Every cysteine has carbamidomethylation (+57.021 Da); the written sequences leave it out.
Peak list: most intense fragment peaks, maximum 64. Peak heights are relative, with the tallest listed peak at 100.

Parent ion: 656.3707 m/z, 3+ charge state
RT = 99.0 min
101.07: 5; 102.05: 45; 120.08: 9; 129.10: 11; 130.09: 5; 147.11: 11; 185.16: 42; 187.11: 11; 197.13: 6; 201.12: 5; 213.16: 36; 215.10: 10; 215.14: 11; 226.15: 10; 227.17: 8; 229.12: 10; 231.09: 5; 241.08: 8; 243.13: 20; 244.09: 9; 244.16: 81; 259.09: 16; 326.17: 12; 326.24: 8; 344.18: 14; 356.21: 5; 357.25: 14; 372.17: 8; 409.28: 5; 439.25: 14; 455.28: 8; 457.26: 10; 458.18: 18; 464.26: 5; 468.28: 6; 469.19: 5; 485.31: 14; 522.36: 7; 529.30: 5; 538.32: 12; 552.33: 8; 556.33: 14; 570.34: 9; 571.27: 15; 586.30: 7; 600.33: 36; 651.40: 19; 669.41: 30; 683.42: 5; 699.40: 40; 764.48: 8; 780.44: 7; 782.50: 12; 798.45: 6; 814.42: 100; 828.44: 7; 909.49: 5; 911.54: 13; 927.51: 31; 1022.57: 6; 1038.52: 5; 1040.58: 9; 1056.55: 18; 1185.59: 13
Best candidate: VLLETLLEEIDVDQLPK
How sure: 99%
Modifications: none
Elemental formula: C89H151N19O30
Calculated monoisotopic mass: 1966.0874 Da
Error: +1.4 ppm
Matched intensity: 88%
Cleavages seen: 15 of 16
Protein's organism: Marchantia polymorpha
Measured neutral mass: 1966.090 Da
Fragment annotation: 101.07 is Imm-Q, 102.05 is Imm-E, 129.10 is y(1)-18, 130.09 is y(1)-17, 147.11 is y(1), 185.16 is a(2), 187.11 is int. DV-28, 197.13 is int. TL-18, 201.12 is int. ID-28, 213.16 is b(2), 215.10 is int. DV, 215.14 is int. TL, 226.15 is y(2)-18, 227.17 is int. LL, 229.12 is int. ID, 231.09 is int. ET, 241.08 is int. EE-18, 243.13 is int. LE, 244.09 is int. DQ, 244.16 is y(2), 259.09 is int. EE, 326.17 is int. LET-18, 326.24 is b(3), 344.18 is int. LET, 356.21 is int. LLE, 357.25 is y(3), 372.17 is int. LEE, 455.28 is b(4), 457.26 is int. LLET, 458.18 is int. DVDQ, 464.26 is y(8)^2+, 468.28 is y(4)-17, 485.31 is y(4), 538.32 is b(5)-18, 556.33 is b(5), 600.33 is y(5), 651.40 is b(6)-18, 669.41 is b(6), 699.40 is y(6), 764.48 is b(7)-18, 782.50 is b(7), 814.42 is y(7), 909.49 is y(8)-18, 911.54 is b(8), 927.51 is y(8), 1022.57 is b(9)-18, 1040.58 is b(9), 1056.55 is y(9), 1185.59 is y(10)

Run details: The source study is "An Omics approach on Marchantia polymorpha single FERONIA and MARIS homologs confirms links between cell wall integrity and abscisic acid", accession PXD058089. The sample analysed here came from Marchantia polymorpha. Experimental condition: run type: fraction series; material: thallus with rhizoids; pooled conditions: Tak-1, Tak-2, Mpfer-1, Mpmri-1; extract: strong cation exchange fractionation; fraction: SCX fraction 7. Proteins were proteolysed with trypsin. Fragmentation was carried out by HCD, with Q Exactive Plus as the instrument.